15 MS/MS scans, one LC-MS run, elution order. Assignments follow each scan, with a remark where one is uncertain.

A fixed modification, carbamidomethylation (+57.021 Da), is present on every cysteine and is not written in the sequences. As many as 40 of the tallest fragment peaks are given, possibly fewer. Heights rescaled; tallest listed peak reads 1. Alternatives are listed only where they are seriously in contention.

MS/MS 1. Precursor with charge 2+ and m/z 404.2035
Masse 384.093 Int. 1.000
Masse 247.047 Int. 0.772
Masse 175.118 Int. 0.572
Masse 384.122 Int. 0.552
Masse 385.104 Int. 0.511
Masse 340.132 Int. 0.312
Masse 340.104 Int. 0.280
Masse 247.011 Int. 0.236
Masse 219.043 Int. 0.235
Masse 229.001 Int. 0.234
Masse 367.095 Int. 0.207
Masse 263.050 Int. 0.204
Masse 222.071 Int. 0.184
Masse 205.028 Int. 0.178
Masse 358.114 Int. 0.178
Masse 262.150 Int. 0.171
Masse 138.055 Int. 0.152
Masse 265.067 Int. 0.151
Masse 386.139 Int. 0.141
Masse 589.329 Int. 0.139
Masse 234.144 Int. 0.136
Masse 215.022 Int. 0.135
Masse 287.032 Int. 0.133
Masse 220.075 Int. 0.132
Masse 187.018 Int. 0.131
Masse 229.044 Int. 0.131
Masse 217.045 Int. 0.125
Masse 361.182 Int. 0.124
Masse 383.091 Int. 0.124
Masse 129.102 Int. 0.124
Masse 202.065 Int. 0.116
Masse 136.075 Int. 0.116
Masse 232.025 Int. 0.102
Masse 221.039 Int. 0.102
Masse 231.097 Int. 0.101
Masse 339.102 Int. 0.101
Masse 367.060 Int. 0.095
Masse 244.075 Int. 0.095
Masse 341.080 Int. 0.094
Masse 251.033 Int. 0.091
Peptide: AM[+15.9949]VIDSR - 45% / other - 55%
Peak annotations:
175.118: y1
262.150: y2
589.329: y5

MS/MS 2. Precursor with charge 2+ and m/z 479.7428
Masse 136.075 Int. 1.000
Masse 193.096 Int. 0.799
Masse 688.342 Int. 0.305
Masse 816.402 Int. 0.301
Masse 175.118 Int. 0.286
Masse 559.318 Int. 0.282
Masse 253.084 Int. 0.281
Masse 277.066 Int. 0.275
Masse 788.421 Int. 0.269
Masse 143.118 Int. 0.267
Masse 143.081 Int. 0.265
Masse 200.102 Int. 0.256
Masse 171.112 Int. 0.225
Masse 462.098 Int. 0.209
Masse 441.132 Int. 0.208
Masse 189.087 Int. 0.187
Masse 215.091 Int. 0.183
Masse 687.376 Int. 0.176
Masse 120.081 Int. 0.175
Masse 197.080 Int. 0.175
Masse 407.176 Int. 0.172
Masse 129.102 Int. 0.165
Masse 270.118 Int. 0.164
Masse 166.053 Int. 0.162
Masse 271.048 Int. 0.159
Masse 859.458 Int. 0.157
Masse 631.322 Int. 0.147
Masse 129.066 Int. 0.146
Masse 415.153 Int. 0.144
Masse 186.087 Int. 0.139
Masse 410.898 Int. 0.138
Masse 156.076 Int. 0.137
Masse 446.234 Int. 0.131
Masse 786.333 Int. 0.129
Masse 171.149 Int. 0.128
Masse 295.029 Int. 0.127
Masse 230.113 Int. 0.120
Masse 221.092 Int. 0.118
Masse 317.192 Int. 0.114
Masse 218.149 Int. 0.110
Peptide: AAGAGPEMVR - 99%
Modified residues: none
Precursor mass error: +0.9 ppm
Protein: Mitogen-activated protein kinase 1 (MAPK1, P28482)
Residues: 6-15
Taxon: Homo sapiens
Residues the ladder does not order: P6-V9
Peak annotations:
143.081: b2
175.118: y1
200.102: b3
631.322: y5
688.342: y6
816.402: y8

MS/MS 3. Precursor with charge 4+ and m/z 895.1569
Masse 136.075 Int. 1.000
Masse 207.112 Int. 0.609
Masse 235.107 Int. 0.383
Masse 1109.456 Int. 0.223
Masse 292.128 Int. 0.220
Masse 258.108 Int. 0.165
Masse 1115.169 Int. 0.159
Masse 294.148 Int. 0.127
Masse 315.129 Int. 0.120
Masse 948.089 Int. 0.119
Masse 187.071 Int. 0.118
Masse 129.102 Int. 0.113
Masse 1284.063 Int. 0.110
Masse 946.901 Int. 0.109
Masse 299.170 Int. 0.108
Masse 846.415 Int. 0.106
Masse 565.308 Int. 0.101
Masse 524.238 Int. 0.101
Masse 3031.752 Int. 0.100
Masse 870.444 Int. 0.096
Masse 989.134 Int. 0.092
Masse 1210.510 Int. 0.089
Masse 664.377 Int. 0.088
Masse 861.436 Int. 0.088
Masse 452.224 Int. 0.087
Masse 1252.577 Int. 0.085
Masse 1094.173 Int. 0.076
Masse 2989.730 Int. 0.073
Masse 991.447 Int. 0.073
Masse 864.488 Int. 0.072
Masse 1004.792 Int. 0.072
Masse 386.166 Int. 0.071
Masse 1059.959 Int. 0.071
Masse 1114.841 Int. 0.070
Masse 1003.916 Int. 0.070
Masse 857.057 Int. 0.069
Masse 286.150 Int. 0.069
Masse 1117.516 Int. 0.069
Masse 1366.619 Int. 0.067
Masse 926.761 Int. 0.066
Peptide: YAGEQGLQYPTHLINPSASHSDTPETEETEM[+15.9949]K at M+1 - 90%
Modified residues: oxidation on M31
Protein: Serine/threonine-protein kinase D1 (PRKD1, Q15139)
Residues: 872-903
Taxon: Homo sapiens
Residues the ladder does not order: Y1-A2, E4-Y9, P10-L13, I14-D22, P24-E28, T29-E30, M31-K32
Peak annotations:
129.102: y1-H2O
136.075: immonium Y
187.071: int GE
207.112: a2
235.107: b2
258.108: int EQ
292.128: b3
294.148: y2
299.170: int QGL
315.129: int GEQ
386.166: int AGEQ
524.238: y4
1059.959: y19^2+
1109.456: y9
1114.841: y30^3+
1115.169: y30^3+ iso1
1117.516: b21-H2O^2+
1210.510: y10
1284.063: y23^2+

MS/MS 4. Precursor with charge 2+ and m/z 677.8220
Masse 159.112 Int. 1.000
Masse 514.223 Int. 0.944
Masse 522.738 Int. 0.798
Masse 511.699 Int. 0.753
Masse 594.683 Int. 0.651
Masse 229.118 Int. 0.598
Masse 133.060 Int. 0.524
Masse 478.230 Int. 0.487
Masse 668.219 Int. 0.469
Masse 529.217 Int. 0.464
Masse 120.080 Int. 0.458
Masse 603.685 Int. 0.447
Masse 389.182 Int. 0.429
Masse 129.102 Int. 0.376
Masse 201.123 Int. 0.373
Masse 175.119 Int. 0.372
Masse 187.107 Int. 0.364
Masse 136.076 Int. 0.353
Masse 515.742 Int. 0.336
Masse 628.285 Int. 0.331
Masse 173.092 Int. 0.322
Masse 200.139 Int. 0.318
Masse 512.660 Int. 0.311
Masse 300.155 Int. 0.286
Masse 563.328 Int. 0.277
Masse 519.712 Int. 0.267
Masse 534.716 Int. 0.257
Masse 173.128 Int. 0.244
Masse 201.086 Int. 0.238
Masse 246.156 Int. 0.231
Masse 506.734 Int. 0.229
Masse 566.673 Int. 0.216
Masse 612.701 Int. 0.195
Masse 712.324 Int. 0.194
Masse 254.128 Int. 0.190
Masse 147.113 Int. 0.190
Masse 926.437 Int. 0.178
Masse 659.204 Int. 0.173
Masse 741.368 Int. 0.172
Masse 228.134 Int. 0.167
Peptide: LDAENAIVHMGGQ - 99%
Modified residues: none
Precursor mass error: -3.9 ppm
Protein: Nucleolysin TIAR (TIAL1, Q01085)
Residues: 149-161
Taxon: Homo sapiens
Residues the ladder does not order: L1-D2, E4-A6, H9-Q13
Peak annotations:
201.123: a2
229.118: b2
300.155: b3
529.217: y5
628.285: y6
741.368: y7

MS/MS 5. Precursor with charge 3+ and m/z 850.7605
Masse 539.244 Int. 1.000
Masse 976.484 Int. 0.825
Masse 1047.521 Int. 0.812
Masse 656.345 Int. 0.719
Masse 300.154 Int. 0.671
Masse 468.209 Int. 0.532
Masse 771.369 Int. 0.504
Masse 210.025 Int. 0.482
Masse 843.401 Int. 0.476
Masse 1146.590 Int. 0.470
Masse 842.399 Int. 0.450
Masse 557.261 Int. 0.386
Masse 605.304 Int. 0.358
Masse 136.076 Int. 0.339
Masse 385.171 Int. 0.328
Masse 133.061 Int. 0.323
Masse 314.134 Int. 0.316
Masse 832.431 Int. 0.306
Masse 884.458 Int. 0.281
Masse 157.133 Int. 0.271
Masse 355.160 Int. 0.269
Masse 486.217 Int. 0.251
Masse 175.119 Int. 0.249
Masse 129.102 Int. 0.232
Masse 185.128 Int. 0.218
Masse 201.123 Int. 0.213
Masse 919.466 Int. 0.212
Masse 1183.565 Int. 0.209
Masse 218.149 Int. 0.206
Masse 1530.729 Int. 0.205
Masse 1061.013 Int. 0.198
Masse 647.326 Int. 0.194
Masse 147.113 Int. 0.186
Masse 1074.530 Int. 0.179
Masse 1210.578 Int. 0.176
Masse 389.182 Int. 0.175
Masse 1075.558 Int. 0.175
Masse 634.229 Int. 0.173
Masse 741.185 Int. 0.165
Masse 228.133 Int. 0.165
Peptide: IADLGLAVMHSQSTNQLDVGNNPR - 90%
Modified residues: none
Precursor mass error: -2.3 ppm
Protein: Activin receptor type-1 (ACVR1, Q04771)
Residues: 352-375
Taxon: Homo sapiens
Residues the ladder does not order: I1-A2, L4-Q16, V19-P23
Peak annotations:
157.133: a2
175.119: y1
185.128: b2
300.154: b3
605.304: y11-H2O^2+
656.345: y6
771.369: y7
884.458: y8
1061.013: y20-NH3^2+
1074.530: b21-NH3^2+
1183.565: y22^2+
1210.578: y11-NH3

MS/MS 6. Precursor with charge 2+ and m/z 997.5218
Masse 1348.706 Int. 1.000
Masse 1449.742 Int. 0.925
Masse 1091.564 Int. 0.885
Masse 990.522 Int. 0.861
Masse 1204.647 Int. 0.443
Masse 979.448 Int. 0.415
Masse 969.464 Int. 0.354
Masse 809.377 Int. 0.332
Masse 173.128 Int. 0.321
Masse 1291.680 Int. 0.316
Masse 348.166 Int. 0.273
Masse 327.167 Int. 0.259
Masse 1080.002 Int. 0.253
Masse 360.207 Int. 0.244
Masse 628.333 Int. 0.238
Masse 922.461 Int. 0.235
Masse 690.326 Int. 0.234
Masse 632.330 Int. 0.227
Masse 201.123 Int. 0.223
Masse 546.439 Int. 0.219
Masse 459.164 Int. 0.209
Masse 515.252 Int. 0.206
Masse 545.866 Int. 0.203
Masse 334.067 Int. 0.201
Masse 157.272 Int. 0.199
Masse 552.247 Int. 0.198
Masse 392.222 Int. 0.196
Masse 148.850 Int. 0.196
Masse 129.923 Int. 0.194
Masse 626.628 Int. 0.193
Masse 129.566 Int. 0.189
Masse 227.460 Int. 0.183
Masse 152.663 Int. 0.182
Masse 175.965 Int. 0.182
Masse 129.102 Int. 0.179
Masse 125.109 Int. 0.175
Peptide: SLSGSLTGSLTGSTLSSVSPR - 90%
Modified residues: none
Precursor mass error: -1.9 ppm
Protein: 5'-AMP-activated protein kinase catalytic subunit alpha-2 (PRKAA2, P54646)
Residues: 511-531
Taxon: Homo sapiens
Residues the ladder does not order: S1-L2, S3-T7, G12-L15, S17-R21
Peak annotations:
173.128: a2
201.123: b2
327.167: b4-H2O
628.333: b7-H2O
632.330: y6
990.522: y10
1091.564: y11
1204.647: y12
1291.680: y13
1348.706: y14
1449.742: b16

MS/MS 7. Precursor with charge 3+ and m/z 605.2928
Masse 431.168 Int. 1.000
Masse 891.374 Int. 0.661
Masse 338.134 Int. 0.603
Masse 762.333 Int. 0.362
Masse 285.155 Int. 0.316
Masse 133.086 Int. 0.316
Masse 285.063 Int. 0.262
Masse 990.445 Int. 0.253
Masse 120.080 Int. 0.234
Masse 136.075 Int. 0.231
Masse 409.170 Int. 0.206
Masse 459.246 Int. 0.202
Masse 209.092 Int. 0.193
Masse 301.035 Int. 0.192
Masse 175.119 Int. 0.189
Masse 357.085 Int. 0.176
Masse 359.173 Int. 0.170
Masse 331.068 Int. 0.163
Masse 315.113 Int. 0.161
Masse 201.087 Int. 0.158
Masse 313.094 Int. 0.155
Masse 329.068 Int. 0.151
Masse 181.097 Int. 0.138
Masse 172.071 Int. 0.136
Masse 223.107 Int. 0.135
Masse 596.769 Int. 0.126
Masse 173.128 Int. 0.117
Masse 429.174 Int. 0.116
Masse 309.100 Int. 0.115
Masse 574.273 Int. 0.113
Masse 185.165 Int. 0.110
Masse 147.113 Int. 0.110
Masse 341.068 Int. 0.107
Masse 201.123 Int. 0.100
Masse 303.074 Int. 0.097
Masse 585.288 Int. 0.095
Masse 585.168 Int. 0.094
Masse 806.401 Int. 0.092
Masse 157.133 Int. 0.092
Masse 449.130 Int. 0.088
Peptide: EPEALGNLVEGMDFHR - 90%
Modified residues: none
Precursor mass error: +5.6 ppm
Residues the ladder does not order: E1-L8, G11-M12, F14-H15
Peak annotations:
120.080: immonium F
175.119: y1
209.092: b2-H2O
285.155: int LGN
338.134: b3-H2O
409.170: b4-H2O
459.246: y3
574.273: y4
762.333: y6
806.401: b8-H2O
891.374: y7
990.445: y8

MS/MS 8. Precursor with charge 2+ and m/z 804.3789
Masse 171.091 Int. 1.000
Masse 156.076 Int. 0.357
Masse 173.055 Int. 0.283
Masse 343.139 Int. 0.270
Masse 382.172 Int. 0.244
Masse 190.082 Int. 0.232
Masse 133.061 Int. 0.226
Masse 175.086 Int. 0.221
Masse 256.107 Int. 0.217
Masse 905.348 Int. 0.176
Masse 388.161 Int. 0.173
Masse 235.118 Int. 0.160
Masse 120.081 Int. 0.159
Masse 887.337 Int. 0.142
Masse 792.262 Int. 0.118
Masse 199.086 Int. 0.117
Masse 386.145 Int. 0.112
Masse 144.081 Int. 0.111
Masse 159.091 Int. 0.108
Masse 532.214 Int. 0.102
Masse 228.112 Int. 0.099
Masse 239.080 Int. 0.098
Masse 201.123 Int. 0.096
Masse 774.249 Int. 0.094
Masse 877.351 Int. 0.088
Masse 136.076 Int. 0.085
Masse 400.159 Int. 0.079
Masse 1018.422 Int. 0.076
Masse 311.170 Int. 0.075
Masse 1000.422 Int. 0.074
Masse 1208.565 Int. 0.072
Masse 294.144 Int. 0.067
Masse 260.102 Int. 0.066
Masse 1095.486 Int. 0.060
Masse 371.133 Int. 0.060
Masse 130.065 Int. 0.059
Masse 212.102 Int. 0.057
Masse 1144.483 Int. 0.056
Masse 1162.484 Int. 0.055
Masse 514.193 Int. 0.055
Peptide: HPWDDISYVLPEH - 50% / other - 50%
Peak annotations:
136.076: immonium Y
156.076: y1
159.091: immonium W
235.118: b2
382.172: y3
1095.486: b9-H2O
1208.565: b10-H2O

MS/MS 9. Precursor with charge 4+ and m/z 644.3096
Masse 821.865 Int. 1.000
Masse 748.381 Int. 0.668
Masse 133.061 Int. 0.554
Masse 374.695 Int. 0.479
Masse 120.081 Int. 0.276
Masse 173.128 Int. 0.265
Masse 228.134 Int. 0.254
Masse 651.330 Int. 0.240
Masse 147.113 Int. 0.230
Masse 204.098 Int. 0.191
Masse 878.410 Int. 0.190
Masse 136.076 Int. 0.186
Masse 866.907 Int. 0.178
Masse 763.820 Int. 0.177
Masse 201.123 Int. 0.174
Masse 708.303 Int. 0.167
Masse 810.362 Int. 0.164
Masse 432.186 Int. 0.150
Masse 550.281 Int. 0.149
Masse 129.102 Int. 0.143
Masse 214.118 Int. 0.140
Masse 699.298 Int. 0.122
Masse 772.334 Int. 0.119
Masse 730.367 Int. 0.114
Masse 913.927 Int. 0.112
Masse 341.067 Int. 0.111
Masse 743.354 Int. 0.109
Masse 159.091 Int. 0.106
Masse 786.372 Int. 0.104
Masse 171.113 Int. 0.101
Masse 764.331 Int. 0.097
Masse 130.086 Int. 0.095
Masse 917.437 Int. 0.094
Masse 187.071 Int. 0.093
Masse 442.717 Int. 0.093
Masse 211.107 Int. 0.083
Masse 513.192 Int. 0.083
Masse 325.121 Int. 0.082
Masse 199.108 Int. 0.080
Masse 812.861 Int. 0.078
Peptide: VQETGDIVISNAYVDLAPTSGTSAK plus a calcium ion in place of two protons (+37.947 Da), site not determined - 40% / other - 60%
Peak annotations:
129.102: y1-H2O
130.086: y1-NH3
136.076: immonium Y
147.113: y1
201.123: y2-NH3
211.107: b2-NH3
228.134: b2
374.695: y8^2+
550.281: y6
651.330: y7
730.367: y8-H2O
743.354: b7
748.381: y8
810.362: y16^2+
866.907: y17^2+

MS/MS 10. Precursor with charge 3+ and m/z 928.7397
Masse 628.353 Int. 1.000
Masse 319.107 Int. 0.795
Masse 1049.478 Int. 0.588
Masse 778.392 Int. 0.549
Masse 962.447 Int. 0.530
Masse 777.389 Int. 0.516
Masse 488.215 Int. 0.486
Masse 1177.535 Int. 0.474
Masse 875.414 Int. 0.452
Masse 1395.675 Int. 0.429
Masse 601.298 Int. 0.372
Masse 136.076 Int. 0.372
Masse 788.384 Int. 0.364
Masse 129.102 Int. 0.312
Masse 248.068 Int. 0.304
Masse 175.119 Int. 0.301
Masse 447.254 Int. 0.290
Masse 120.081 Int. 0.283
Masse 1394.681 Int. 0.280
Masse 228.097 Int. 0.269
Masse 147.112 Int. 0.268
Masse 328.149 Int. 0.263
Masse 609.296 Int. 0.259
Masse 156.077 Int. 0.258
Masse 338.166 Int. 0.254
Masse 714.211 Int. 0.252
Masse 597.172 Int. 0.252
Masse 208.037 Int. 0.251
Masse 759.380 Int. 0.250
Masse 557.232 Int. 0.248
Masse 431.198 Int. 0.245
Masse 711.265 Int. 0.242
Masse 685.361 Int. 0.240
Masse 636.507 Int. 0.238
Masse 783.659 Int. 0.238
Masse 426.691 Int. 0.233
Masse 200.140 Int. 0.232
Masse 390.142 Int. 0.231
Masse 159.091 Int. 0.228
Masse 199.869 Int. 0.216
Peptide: GMEGLISPTEAM[+15.9949]GNSN[+0.9840]GASSSCPGWLR at M+1 - 75% / GMEGLISPTEAM[+15.9949]GN[+0.9840]SNGASSSCPGWLR at M+1 - 10%
Protein: Serine/threonine-protein kinase Nek9 (NEK9, Q8TD19)
Residues: 787-813
Taxon: Homo sapiens
Peak annotations (best match):
159.091: immonium W
175.119: y1
319.107: int M[+15.9949]GN
328.149: int PTE
390.142: int AM[+15.9949]GN
488.215: b5
601.298: b6
628.353: y5
788.384: y6
875.414: y7
962.447: y8
1049.478: y9
1177.535: y11

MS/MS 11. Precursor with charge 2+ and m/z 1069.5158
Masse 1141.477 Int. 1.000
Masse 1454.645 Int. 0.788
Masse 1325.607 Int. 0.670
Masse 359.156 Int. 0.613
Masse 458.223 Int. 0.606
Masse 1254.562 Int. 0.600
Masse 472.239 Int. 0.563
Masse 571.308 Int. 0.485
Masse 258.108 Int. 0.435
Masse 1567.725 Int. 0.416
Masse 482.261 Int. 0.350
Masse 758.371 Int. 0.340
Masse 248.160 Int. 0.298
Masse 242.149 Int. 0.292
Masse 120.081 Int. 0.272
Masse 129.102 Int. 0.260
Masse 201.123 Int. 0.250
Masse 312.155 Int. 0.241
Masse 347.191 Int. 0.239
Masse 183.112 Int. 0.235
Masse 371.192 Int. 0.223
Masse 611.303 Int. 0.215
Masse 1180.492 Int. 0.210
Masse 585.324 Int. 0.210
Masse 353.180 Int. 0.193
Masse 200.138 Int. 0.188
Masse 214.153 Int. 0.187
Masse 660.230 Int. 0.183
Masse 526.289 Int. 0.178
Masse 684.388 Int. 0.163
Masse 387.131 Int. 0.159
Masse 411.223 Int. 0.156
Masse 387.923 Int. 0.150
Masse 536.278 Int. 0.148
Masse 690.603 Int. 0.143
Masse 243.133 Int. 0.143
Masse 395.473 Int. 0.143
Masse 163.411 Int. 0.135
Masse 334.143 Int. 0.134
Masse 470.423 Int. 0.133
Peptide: VTEQLIEAIN[-17.0265]NGDFEAYTK - 35% / VTEQLIEAINN[-17.0265]GDFEAYTK - 35% / other - 30%
Peak annotations (best match):
120.081: immonium F
129.102: y1-H2O
183.112: b2-H2O
201.123: b2
214.153: int QL-CO
242.149: int QL
243.133: int IE
248.160: y2
258.108: int EQ
312.155: b3-H2O
353.180: int EQL-H2O
359.156: int TEQ
371.192: int EQL
411.223: y3
458.223: b4
472.239: int TEQL
482.261: y4
571.308: b5
611.303: y5
684.388: b6
758.371: y6
1141.477: y10
1254.562: y11
1325.607: y12
1454.645: y13
1567.725: y14

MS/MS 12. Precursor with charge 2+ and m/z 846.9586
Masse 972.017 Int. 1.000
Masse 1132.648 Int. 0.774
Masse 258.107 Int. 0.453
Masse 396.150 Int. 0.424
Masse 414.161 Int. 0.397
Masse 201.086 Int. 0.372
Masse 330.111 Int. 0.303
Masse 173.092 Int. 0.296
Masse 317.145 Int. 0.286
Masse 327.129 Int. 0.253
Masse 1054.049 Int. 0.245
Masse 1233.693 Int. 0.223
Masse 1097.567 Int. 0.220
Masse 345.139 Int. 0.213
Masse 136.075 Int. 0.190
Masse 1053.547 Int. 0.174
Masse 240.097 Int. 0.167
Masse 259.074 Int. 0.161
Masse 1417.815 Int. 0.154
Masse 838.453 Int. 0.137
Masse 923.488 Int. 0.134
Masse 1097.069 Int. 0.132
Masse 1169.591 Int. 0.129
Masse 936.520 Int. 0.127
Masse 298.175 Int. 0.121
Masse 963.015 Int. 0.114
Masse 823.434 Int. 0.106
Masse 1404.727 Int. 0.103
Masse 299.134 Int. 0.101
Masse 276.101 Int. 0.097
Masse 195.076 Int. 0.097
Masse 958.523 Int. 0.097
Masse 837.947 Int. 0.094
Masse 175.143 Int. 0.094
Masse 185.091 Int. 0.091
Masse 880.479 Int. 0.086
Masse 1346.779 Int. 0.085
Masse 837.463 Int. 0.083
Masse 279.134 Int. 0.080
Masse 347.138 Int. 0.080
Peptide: QM[+15.9949]ALTPVVVTLWYR - 90%
Modified residues: oxidation on M2
Precursor mass error: -2.5 ppm
Protein: Cyclin-dependent kinase 4 (CDK4, P11802)
Residues: 168-181
Taxon: Homo sapiens
Residues the ladder does not order: Q1-M2, P6-V7, V9-R14
Peak annotations:
136.075: immonium Y
259.074: b2-NH3
276.101: b2
298.175: int TPV
330.111: b3-NH3
347.138: b3
837.463: y6
837.947: prec-H2O^2+
838.453: prec-H2O^2+ iso1
936.520: y7
1132.648: y9
1233.693: y10
1346.779: y11
1417.815: y12

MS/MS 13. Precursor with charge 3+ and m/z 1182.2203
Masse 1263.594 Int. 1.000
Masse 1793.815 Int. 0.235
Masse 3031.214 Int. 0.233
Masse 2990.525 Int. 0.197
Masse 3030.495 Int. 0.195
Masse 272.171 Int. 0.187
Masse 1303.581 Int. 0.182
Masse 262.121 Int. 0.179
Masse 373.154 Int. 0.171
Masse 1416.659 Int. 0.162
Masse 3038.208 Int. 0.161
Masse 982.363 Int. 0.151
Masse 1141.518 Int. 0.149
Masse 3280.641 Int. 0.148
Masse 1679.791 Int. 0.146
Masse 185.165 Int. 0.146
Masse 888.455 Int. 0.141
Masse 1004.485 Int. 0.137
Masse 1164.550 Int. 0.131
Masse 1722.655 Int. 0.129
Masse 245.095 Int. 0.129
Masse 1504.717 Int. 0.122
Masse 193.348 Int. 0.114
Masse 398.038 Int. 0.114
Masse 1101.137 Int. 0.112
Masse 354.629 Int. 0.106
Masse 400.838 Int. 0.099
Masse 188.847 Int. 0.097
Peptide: VIESVSSDGHEYIYVDPM[+15.9949]QLPYDSTWELPR at M+3 - 60% / other - 40%
Peak annotations:
185.165: a2
245.095: int PM[+15.9949]
272.171: y2
373.154: int PM[+15.9949]Q
888.455: y7
1263.594: y10
1303.581: b12
1416.659: b13
1793.815: b16

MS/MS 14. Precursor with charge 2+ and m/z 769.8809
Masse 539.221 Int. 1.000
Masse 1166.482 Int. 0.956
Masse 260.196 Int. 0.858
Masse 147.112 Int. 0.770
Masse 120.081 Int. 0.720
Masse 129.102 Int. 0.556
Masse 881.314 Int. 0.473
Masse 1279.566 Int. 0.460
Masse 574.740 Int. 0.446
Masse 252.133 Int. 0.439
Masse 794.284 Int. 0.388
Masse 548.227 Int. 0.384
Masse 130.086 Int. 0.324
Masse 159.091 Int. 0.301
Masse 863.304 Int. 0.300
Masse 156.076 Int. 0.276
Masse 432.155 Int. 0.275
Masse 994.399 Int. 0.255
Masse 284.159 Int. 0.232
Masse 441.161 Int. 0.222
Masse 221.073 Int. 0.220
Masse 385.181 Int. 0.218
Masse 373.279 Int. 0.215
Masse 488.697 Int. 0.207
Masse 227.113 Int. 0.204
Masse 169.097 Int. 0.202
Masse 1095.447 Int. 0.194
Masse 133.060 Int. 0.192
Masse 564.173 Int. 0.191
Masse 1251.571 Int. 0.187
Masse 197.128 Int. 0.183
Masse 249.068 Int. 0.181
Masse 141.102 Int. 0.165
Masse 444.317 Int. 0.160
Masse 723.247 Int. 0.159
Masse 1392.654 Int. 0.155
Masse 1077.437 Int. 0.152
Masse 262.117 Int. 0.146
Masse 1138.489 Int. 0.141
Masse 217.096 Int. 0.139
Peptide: MFE[-18.0106]GEM[+15.9949]ASLTAILK - 60% / M[+15.9949]FEGEMAS[-18.0106]LTAILK - 10% / M[+15.9949]FE[-18.0106]GEMASLTAILK - 10% / M[+15.9949]FEGE[-18.0106]MASLTAILK - 10% / other - 10%
Protein: Ketosamine-3-kinase (FN3KRP, Q9HA64)
Residues: 51-64
Taxon: Homo sapiens
Peak annotations (best match):
120.081: immonium F
129.102: y1-H2O
130.086: y1-NH3
147.112: y1
260.196: y2
373.279: y3
444.317: y4
723.247: b6
794.284: b7
863.304: b8-H2O
881.314: b8
994.399: b9
1077.437: b10-H2O
1095.447: b10
1138.489: a11
1166.482: b11
1251.571: a12
1279.566: b12
1392.654: b13

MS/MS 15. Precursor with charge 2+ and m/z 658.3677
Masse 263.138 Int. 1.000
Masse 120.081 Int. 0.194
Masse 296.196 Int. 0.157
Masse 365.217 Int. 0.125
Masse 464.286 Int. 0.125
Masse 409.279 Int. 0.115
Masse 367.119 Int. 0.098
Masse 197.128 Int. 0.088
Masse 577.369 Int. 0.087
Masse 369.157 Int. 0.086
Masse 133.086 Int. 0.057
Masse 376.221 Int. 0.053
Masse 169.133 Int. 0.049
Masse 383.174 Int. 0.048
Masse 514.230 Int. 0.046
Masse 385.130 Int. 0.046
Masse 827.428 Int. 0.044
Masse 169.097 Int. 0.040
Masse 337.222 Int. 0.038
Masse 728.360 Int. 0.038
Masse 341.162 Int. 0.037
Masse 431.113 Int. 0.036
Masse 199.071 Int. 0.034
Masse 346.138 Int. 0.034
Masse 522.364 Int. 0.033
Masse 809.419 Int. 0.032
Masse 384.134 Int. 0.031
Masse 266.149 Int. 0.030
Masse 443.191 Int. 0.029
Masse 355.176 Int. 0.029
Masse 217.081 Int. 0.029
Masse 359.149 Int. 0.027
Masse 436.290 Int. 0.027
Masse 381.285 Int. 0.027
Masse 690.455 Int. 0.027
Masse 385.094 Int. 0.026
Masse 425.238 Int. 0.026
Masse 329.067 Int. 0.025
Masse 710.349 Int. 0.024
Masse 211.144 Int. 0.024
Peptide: ESFPAPVVILPF - 90%
Modified residues: none
Precursor mass error: -1.2 ppm
Protein: Tyrosine-protein kinase receptor UFO (AXL, P30530)
Residues: 611-622
Taxon: Homo sapiens
Residues the ladder does not order: E1-S2, F3-V7, P11-F12
Peak annotations:
120.081: immonium F
169.097: int PA
169.133: int PV-CO
197.128: int PV
199.071: b2-H2O
211.144: int LP
217.081: b2
263.138: y2
266.149: int PAP
296.196: int PVV
346.138: b3-H2O
365.217: int PAPV
376.221: y3
409.279: int PVVI
443.191: b4-H2O
464.286: int PAPVV
514.230: b5-H2O
522.364: int PVVIL
577.369: int PAPVVI
710.349: b7-H2O
728.360: b7
809.419: b8-H2O
827.428: b8

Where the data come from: Sample from Homo sapiens. The sample: strain: hTERT ipn02.3 2lambda Schwann cell line; material: cultured Schwann cells; genotype: NF2 knockout; clone: NF2 knockout clone 3; medium: DMEM with 10% fetal bovine serum; extract: multiplexed kinase inhibitor bead (MIB) enrichment. Digestion enzyme: trypsin. Setup: Q Exactive HF, HCD.